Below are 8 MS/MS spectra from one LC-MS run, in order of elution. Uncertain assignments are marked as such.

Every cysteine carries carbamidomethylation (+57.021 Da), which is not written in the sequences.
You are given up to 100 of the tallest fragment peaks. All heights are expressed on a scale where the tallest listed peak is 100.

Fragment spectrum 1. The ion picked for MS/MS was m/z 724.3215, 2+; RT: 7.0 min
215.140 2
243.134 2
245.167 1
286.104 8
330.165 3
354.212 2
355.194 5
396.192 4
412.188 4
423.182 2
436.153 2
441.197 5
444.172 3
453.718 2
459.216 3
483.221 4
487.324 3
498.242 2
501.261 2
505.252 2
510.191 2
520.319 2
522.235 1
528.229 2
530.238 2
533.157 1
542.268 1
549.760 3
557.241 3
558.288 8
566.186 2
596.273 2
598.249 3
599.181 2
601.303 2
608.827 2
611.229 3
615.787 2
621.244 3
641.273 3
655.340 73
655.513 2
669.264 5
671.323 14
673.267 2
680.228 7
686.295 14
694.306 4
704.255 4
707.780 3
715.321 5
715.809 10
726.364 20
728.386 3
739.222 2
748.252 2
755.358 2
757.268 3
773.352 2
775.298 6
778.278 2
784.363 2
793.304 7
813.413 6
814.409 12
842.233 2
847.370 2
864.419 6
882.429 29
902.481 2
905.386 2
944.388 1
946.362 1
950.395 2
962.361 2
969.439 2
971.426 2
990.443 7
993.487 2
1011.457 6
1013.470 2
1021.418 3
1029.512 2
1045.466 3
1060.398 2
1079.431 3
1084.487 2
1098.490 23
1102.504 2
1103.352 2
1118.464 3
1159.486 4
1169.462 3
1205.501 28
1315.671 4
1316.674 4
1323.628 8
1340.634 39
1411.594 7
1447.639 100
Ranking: no confident match

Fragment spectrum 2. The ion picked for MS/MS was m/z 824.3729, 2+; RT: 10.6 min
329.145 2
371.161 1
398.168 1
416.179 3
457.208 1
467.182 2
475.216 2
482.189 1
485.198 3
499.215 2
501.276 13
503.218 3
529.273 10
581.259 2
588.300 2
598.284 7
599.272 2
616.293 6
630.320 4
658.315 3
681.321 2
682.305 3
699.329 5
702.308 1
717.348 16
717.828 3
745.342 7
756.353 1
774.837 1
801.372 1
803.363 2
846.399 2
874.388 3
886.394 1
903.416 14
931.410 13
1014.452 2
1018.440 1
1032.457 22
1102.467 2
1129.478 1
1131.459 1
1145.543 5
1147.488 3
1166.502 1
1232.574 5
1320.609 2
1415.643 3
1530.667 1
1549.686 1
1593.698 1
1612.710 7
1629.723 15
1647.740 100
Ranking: {"VDNSSLTGES(fo)EPQTR": "moderate, 75%", "VDNSSLT(fo)GESEPQTR": "very weak, 10%", "something else": "very weak, 15%"}
Peak identities (top candidate):
b3: 329.145
b4-H2O: 398.168
b4: 416.179
y8-H2O 2+: 457.208
a5: 475.216
b5-H2O: 485.198
y4: 501.276
b5: 503.218
a6: 588.300
b6-H2O: 598.284
b6-NH3: 599.272
b6: 616.293
y5: 630.320
b7-H2O: 699.329
b7: 717.348
y6: 745.342
b8-H2O: 756.353
y14 2+: 774.837
y7: 874.388
b9-NH3: 886.394
b9: 903.416
y8: 931.410
y9-H2O: 1014.452
b10: 1018.440
y9: 1032.457
b11-H2O: 1129.478
y10: 1145.543
b11: 1147.488
y11: 1232.574
y13-H2O: 1415.643
y14-H2O: 1530.667
precursor: 1647.740

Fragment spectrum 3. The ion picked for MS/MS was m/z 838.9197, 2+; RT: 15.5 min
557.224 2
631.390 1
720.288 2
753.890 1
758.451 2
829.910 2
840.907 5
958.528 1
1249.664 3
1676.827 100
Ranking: {"(fo)-AAGAEEYAQQEVVKR": "very weak, 35%", "something else": "moderate, 65%"}
Peak identities:
b6: 557.224
b7: 720.288
y13 2+: 753.890
y6: 758.451
precursor-H2O 2+: 829.910
y10: 1249.664
precursor: 1676.827

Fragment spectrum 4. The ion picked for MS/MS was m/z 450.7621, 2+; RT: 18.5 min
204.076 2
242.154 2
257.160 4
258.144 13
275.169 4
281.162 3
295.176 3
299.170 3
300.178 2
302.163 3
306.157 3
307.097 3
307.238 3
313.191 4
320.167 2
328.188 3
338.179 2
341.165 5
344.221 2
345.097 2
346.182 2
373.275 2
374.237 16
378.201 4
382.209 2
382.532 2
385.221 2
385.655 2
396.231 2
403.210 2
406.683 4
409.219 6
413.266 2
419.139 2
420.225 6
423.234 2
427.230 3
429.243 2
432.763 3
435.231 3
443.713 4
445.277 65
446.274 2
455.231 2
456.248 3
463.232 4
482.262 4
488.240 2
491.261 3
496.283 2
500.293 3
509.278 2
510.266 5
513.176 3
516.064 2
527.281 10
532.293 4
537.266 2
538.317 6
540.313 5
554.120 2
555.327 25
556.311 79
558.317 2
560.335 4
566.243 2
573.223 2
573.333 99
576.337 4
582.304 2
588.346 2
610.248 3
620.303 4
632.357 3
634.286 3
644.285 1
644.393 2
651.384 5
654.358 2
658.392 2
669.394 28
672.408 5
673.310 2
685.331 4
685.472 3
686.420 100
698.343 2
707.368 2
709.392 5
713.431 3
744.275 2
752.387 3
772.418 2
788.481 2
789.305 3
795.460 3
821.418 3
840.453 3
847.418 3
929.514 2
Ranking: {"(fo)-SVIQAVQK": "moderate, 65%", "(fo)-SVLQAVQK": "very weak, 20%"}
Peak identities (top candidate):
y2-H2O: 257.160
y2-NH3: 258.144
y2: 275.169
internal QAV: 299.170
b3: 328.188
y3: 374.237
internal QAVQ: 427.230
y4: 445.277
b4: 456.248
b5-H2O: 509.278
b5-NH3: 510.266
b5: 527.281
y5-NH3: 556.311
y5: 573.333
y6-NH3: 669.394
y6: 686.420

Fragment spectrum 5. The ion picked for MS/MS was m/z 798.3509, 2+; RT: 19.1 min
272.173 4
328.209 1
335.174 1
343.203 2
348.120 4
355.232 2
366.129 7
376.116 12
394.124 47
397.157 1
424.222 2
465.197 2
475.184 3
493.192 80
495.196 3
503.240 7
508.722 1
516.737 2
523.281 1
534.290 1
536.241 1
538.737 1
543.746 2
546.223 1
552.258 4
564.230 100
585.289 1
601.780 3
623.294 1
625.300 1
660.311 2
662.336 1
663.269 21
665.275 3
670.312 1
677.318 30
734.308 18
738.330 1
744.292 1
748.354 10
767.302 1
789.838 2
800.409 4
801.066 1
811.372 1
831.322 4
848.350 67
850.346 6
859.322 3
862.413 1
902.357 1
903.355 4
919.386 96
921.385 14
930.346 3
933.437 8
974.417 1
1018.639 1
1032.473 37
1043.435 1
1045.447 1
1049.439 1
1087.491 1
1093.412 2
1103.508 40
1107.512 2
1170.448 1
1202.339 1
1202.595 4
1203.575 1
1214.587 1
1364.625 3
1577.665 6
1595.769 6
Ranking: {"(fo)-DSYVAIANACCAPR": "moderate, 80%", "something else": "very weak, 20%"}
Peak identities:
y2: 272.173
internal VAIA: 355.232
a3: 366.129
b3-H2O: 376.116
b3: 394.124
a4: 465.197
b4-H2O: 475.184
b4: 493.192
y4: 503.240
y9 2+: 516.737
y10-NH3 2+: 543.746
b5-H2O: 546.223
y10 2+: 552.258
b5: 564.230
y5: 663.269
b6: 677.318
y6: 734.308
b7: 748.354
precursor-NH3 2+: 789.838
y7-NH3: 831.322
y7: 848.350
y8-NH3: 902.357
y8: 919.386
b9: 933.437
y9: 1032.473
y10: 1103.508

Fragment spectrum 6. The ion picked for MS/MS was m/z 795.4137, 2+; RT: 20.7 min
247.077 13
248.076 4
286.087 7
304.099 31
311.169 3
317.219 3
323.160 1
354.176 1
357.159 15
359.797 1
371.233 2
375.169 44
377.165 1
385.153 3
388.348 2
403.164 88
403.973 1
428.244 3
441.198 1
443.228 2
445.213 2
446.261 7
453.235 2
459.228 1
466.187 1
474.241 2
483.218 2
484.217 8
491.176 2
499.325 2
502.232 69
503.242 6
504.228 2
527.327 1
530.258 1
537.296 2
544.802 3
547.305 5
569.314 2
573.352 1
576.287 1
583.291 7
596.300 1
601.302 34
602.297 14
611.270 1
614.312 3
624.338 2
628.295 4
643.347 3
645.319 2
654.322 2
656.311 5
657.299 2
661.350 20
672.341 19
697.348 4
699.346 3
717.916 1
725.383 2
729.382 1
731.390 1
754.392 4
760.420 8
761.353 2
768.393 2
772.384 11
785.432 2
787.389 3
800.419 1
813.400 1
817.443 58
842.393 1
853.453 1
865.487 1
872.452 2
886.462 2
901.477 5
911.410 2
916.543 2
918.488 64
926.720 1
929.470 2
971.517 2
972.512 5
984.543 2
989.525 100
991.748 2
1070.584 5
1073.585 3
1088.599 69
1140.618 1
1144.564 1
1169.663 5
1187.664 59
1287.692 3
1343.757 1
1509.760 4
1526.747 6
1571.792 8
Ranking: {"(fo)-AM(ox)GVVVATGVNTEIGK": "strong, 90%"}
PTMs: formylation on the N-terminus and oxidation on M2 | Precursor mass error: -0.1 ppm | Bonds covered: 12 of 15 | Residues the ladder does not order: A1-M2, I14-K16
Peak identities:
b2: 247.077
b3-H2O: 286.087
b3: 304.099
y3: 317.219
a4: 375.169
b4-H2O: 385.153
b4: 403.164
y4-H2O: 428.244
y4: 446.261
a5: 474.241
b5-H2O: 484.217
b5: 502.232
y11 2+: 544.802
y5: 547.305
b6-H2O: 583.291
b6: 601.302
y6-H2O: 643.347
b7-H2O: 654.322
y6: 661.350
b7: 672.341
y7: 760.420
y8-NH3: 800.419
y8: 817.443
a10: 901.477
y9: 918.488
b10: 929.470
y10-H2O: 971.517
y10-NH3: 972.512
y10: 989.525
y11-H2O: 1070.584
y11: 1088.599
b12: 1144.564
y12-H2O: 1169.663
y12: 1187.664
y14: 1343.757

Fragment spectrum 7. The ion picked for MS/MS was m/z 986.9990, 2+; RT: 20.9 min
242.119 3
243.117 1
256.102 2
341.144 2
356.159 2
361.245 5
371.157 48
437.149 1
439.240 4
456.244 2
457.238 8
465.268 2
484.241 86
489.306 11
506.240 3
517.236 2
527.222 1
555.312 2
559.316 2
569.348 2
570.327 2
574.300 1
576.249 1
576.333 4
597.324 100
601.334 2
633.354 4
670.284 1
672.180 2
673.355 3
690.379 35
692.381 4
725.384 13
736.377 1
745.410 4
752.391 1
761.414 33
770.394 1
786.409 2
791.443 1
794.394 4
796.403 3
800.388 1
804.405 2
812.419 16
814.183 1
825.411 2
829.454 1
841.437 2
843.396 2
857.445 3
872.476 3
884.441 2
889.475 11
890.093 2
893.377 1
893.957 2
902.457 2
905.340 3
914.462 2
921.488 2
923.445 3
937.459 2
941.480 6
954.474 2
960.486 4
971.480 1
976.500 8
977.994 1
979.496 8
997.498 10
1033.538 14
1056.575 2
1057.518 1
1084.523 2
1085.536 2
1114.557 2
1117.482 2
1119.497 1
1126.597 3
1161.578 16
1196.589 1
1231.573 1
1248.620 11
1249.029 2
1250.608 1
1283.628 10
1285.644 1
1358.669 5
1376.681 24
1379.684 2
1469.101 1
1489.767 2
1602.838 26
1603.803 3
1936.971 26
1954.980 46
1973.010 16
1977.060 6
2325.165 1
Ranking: {"(fo)-AAAELLQSQGSQAGGSQTLK": "strong, 90%"}
PTMs: formylation on the N-terminus | Precursor mass error: -1.4 ppm | Bonds covered: 14 of 19 | Residues the ladder does not order: A1-E4, T18-K20
Peak identities:
y3: 361.245
b4: 371.157
a5: 456.244
internal LQSQ: 457.238
b5: 484.241
y4: 489.306
y5-NH3: 559.316
y5: 576.333
b6: 597.324
y6: 633.354
y7-NH3: 673.355
y7: 690.379
b7: 725.384
y15-H2O 2+: 736.377
y8: 761.414
b8-H2O: 794.394
b8: 812.419
y17-H2O 2+: 857.445
y9: 889.475
b9-NH3: 923.445
y10: 976.500
precursor-H2O 2+: 977.994
b10-H2O: 979.496
b10: 997.498
y11: 1033.538
b11: 1084.523
y12: 1161.578
y13-NH3: 1231.573
y13: 1248.620
b13: 1283.628
y14-H2O: 1358.669
y14: 1376.681
y15: 1489.767
y16: 1602.838

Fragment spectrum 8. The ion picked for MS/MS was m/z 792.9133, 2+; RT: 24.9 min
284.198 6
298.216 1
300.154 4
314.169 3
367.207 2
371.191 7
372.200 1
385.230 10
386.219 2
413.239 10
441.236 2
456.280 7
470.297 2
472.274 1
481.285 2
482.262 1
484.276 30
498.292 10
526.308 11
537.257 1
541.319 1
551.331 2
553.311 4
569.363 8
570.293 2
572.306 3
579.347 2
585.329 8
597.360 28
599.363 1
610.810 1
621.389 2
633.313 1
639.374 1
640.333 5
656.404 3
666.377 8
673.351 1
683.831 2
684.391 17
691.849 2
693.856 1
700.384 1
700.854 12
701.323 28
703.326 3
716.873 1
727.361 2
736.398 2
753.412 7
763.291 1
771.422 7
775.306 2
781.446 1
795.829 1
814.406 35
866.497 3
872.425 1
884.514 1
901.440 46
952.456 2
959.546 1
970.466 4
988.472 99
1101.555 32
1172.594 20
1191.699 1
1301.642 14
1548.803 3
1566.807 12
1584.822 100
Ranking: {"LAVEALSSLDGD(-h2o)LSGR": "very weak, 30%", "LAVEALSSLD(-h2o)GDLSGR": "very weak, 30%", "LAVEALSSLDGDLS(-h2o)GR": "very weak, 25%", "something else": "very weak, 15%"}
Peak identities (top candidate):
b3: 284.198
internal AVE: 300.154
internal EAL: 314.169
internal AVEA: 371.191
b4: 413.239
a5: 456.280
b5: 484.276
a6: 569.363
b6-H2O: 579.347
b6: 597.360
b7-H2O: 666.377
b7: 684.391
y14-H2O 2+: 691.849
y14 2+: 700.854
y7: 701.323
y15-H2O 2+: 727.361
b8-H2O: 753.412
b8: 771.422
y8: 814.406
b9-H2O: 866.497
b9: 884.514
y9: 901.440
y10-H2O: 970.466
y10: 988.472
y11: 1101.555
y12: 1172.594
y13: 1301.642
precursor: 1584.822

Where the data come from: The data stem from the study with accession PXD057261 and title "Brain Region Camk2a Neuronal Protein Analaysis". The sample comes from Mus musculus. Camk2a+ excitatory neurons in mice were labelled in vivo with a cell-type-specific BONCAT tool (mutant PheRS expressed under Camk2a-Cre), brain regions were dissected, and labelled nascent proteins were enriched and analysed by LC-MS. These runs compare cortex from a BONCAT transgenic mouse with a wild-type background control to identify labelled neuronal proteins. Sample details: extract: BONCAT-labelled protein enrichment (DBCO beads). Digestion was done with trypsin. MS/MS acquired on timsTOF Pro.